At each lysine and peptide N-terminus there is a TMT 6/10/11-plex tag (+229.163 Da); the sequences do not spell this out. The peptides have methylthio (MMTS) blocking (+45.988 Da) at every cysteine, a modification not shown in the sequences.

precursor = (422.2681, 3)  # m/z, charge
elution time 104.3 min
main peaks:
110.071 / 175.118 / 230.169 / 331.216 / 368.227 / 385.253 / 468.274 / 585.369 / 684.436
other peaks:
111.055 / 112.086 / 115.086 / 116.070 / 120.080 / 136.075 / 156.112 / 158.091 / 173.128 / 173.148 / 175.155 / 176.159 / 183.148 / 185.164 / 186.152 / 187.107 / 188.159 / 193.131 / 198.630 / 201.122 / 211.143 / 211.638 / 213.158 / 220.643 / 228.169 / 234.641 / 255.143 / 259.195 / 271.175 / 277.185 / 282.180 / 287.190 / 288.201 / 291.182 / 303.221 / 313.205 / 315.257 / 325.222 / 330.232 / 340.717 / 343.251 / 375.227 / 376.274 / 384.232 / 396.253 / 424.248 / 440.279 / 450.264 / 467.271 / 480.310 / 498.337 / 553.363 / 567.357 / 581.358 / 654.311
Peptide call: THLVSIPLR [weak]; THIVSIPLR [weak]
These differ only by I and L, which have the same mass.
Peak identities for the first candidate: 468.274 [b2]; 585.369 [y5]; 230.169 [cleaved tag]; 331.216 [b1]; 684.436 [y6]; 110.071 [immonium H]; 175.118 [y1]; 385.253 [y3]; 368.227 [y3-17]; 440.279 [a2]; 183.148 [internal IP-28]; 303.221 [a1]; 581.358 [b3]; 234.641 [b2^2]; 211.143 [internal IP]; 450.264 [b2-18]; 271.175 [y2-17]; 158.091 [y1-17]; 173.128 [internal SI-28]; 498.337 [y4]; 291.182 [b3^2]; 375.227 [b5-18^2]; 185.164 [internal LV-28]; 384.232 [b5^2]; 288.201 [y2]; 340.717 [b4^2]; 553.363 [a3]; 213.158 [internal LV]; 193.131 [y3^2]; 201.122 [internal SI]; 187.107 [internal VS]; 282.180 [b3-18^2]; 567.357 [y5-18]; 112.086 [immonium R-17]

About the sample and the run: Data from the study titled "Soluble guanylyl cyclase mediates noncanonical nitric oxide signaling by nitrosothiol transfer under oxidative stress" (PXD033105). The study covers Mus musculus and Rattus norvegicus. Proteolysis: trypsin. Data were collected on Q Exactive HF.